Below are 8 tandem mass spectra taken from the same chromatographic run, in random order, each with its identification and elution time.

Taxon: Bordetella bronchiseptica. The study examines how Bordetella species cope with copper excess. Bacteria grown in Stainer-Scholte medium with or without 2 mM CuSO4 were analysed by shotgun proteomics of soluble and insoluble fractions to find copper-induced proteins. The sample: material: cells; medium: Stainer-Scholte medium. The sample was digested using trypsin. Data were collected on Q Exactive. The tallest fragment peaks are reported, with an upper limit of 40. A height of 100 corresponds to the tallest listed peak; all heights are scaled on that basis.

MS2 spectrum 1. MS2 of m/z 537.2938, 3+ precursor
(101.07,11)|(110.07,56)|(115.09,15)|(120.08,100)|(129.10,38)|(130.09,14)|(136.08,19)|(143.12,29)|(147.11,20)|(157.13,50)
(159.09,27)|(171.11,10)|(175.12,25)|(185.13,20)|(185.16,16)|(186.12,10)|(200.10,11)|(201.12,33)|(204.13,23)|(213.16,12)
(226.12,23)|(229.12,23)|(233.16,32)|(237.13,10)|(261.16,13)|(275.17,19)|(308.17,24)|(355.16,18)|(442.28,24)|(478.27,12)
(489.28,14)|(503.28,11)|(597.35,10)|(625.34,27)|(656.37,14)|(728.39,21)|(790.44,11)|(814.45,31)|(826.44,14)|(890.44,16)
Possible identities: {"LGHVFAIGSPQEVAGK": 0.99}
Explained peaks: 101.07 immonium Q, 110.07 immonium H, 120.08 immonium F, 129.10 y1-18, 130.09 y1-17, 143.12 a2, 147.11 y1, 171.11 b2, 186.12 y2-18, 204.13 y2, 275.17 y3, 308.17 b3, 355.16 int. PQE, 503.28 y5, 597.35 a6, 625.34 b6, 728.39 y7
Eluted at 125.7 min

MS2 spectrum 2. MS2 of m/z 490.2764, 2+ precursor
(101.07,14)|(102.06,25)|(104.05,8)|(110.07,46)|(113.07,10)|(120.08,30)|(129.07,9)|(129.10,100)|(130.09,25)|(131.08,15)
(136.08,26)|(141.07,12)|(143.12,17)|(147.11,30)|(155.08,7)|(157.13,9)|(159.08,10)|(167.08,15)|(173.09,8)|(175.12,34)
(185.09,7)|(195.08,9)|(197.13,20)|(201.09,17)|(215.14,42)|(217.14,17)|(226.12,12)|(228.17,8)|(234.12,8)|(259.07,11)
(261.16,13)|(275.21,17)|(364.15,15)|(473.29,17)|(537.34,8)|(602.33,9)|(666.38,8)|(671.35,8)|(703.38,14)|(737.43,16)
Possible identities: {"ELAEYVKK": 0.99}
Explained peaks: 102.06 a1, 129.10 y1-18, 130.09 y1-17, 136.08 immonium Y, 147.11 y1, 215.14 a2, 275.21 y2, 364.15 int. AEY, 537.34 y4, 666.38 y5, 737.43 y6
Eluted at 48.5 min

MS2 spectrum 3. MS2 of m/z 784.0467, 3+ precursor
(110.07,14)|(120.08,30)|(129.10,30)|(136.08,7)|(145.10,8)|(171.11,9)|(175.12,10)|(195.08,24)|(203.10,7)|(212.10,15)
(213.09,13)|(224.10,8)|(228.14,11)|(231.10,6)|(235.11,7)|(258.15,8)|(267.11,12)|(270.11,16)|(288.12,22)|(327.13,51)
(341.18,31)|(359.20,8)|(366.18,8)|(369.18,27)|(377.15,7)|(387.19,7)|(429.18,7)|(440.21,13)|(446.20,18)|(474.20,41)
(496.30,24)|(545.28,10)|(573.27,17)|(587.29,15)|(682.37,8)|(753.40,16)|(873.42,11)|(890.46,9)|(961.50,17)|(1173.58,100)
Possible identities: {"ETGVAFPNDFVPDAHAADLHAR": 0.99}
Explained peaks: 110.07 immonium H, 120.08 immonium F, 171.11 int. VA, 175.12 y1, 203.10 a2, 212.10 int. PN, 213.09 b2-18, 228.14 int. GVA, 231.10 b2, 258.15 int. TGV, 270.11 b3-18, 288.12 b3, 327.13 int. PND, 366.18 int. DLH, 369.18 b4-18, 377.15 int. NDF, 387.19 b4, 440.21 b5-18, 474.20 int. FPND, 496.30 y4, 573.27 int. PNDFV, 587.29 y11(2+), 682.37 y6, 753.40 y7, 873.42 y16(2+), 890.46 y8, 961.50 y9, 1173.58 y11
Eluted at 166.4 min

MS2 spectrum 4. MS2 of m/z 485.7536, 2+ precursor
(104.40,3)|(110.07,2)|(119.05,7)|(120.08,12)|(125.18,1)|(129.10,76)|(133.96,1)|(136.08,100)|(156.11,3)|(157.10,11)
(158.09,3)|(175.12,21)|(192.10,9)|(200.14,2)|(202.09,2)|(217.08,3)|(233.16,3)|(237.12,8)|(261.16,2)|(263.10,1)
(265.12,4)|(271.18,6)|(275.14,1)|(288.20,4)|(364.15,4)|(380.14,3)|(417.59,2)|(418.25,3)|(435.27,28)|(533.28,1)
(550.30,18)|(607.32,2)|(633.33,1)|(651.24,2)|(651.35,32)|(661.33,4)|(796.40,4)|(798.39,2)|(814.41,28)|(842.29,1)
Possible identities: {"GVYTDFLR": 0.99}
Explained peaks: 120.08 immonium F, 129.10 a2, 136.08 immonium Y, 157.10 b2, 158.09 y1-17, 175.12 y1, 217.08 int. TD, 233.16 int. FL-28, 237.12 int. YT-28, 261.16 int. FL, 263.10 int. DF, 265.12 int. YT, 271.18 y2-17, 288.20 y2, 364.15 int. TDF, 380.14 int. YTD, 418.25 y3-17, 435.27 y3, 533.28 y4-17, 550.30 y4, 633.33 y5-18, 651.35 y5, 814.41 y6
Eluted at 142.6 min

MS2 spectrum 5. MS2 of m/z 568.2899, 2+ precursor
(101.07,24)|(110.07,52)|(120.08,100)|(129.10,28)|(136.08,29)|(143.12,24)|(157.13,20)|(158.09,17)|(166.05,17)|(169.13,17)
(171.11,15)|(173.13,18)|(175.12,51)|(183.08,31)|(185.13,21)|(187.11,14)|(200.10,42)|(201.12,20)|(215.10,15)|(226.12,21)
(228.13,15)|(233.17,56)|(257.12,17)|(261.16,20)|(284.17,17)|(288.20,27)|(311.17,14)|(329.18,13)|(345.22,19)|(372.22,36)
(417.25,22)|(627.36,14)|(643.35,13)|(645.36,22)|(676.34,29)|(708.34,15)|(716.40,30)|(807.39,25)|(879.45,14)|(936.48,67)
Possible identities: {"AQGYALDELR": 0.99}
Explained peaks: 101.07 immonium Q, 136.08 immonium Y, 158.09 y1-17, 175.12 y1, 183.08 b2-17, 200.10 b2, 257.12 b3, 288.20 y2, 417.25 y3, 645.36 y5, 716.40 y6, 879.45 y7, 936.48 y8
Eluted at 113.9 min

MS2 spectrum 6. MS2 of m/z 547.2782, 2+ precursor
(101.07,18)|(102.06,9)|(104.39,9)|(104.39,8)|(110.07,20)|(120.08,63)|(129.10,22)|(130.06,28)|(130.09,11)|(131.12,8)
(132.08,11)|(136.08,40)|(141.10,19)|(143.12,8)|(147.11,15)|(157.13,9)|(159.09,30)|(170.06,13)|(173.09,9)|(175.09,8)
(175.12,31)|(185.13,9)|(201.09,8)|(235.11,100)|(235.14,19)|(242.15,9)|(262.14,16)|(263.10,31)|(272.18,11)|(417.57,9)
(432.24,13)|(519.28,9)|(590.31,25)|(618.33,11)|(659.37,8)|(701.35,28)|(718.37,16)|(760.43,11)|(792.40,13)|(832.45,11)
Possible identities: {"DFLQASGLDK": 0.99}
Explained peaks: 101.07 immonium Q, 120.08 immonium F, 129.10 y1-18, 130.09 y1-17, 147.11 y1, 235.11 a2, 242.15 int. LQ, 262.14 y2, 263.10 b2, 432.24 y4, 519.28 y5, 590.31 y6, 701.35 y7-17, 718.37 y7
Eluted at 145.0 min

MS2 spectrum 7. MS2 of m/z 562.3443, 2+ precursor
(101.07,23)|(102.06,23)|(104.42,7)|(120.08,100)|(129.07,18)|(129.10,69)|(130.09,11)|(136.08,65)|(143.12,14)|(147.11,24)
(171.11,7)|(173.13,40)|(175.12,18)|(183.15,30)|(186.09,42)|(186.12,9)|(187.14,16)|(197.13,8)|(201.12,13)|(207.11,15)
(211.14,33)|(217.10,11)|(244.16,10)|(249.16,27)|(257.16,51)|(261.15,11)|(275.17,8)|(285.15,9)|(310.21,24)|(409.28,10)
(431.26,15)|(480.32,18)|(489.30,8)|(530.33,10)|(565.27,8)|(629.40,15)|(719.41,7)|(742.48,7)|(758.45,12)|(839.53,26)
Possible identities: {"AGGVPLVVAVNK": 0.99}
Explained peaks: 101.07 a2, 129.07 b2, 129.10 y1-18, 130.09 y1-17, 147.11 y1, 186.09 b3, 257.16 a4, 261.15 y2, 285.15 b4, 310.21 int. VPL, 409.28 int. VPLV, 431.26 y4, 480.32 int. PLVVA, 530.33 y5, 629.40 y6, 742.48 y7, 839.53 y8
Eluted at 131.7 min

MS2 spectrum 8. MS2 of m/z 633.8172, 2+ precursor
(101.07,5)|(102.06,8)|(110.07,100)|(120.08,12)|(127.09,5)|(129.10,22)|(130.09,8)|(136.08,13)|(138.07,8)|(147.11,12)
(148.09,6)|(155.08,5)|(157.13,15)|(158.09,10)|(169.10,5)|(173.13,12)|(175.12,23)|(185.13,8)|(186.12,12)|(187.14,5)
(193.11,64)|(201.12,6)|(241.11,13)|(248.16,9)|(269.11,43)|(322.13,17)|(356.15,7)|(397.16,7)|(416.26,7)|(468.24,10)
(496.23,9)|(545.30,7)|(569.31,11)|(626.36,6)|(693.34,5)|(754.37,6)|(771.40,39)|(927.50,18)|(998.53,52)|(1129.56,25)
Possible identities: {"HMAGVPEEIQR": 0.99}
Explained peaks: 101.07 immonium Q, 102.06 immonium E, 110.07 immonium H, 158.09 y1-17, 175.12 y1, 241.11 a2, 269.11 b2, 322.13 b3-18, 356.15 int. PEE, 397.16 b4, 416.26 y3, 468.24 a5, 496.23 b5, 545.30 y4, 754.37 y6-17, 771.40 y6, 927.50 y8, 998.53 y9, 1129.56 y10
Eluted at 77.2 min